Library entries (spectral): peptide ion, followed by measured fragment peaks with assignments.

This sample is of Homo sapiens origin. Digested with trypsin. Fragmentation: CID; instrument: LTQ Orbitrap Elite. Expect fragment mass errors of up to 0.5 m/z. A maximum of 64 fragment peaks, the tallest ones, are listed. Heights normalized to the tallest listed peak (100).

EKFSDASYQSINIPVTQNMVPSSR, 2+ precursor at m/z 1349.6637
- 446.27 | 6 y4+
- 447.29 | 1 y4+ isotope
- 624.35 | 2
- 770.17 | 3
- 785.30 | 1
- 790.40 | 3 y7+
- 791.56 | 2
- 797.46 | 1
- 824.99 | 1
- 866.56 | 1
- 918.56 | 4 y8+
- 965.42 | 1
- 978.19 | 3
- 1015.95 | 1
- 1019.48 | 10 y9+
- 1020.61 | 5 y9+ isotope
- 1074.69 | 2
- 1105.69 | 1
- 1106.56 | 3
- 1121.64 | 1
- 1197.71 | 2
- 1198.62 | 5 y11-NH3+
- 1215.60 | 100 y11+
- 1216.63 | 32 y11+ isotope
- 1220.72 | 3
- 1221.64 | 1
- 1238.69 | 5 b11-H2O+
- 1256.61 | 5 b11+
- 1257.49 | 2 b11+ isotope
- 1267.48 | 1
- 1285.17 | 6 y23++
- 1285.81 | 2
- 1311.86 | 2
- 1314.66 | 2
- 1318.65 | 1
- 1319.54 | 2
- 1354.72 | 2
- 1412.84 | 2
- 1442.69 | 25 y13+
- 1443.72 | 12 y13+ isotope
- 1447.76 | 4
- 1448.67 | 5
- 1449.66 | 2
- 1456.68 | 2
- 1465.82 | 14 b13-H2O+
- 1466.77 | 4
- 1483.71 | 19 b13+
- 1484.75 | 9 b13+ isotope
- 1488.21 | 2
- 1555.87 | 6 y14+
- 1556.87 | 3 y14+ isotope
- 1626.04 | 2
- 1642.81 | 11 y15+
- 1643.92 | 5 y15+ isotope
- 1679.93 | 5 b15+
- 1681.07 | 2 b15+ isotope
- 1755.14 | 2
- 1770.93 | 5 y16+
- 1772.00 | 4 y16+ isotope
- 1780.86 | 1 b16+
- 1908.35 | 1
- 1933.93 | 5 y17+
- 1935.04 | 2 y17+ isotope
- 1935.96 | 2
Chance of being right: 99%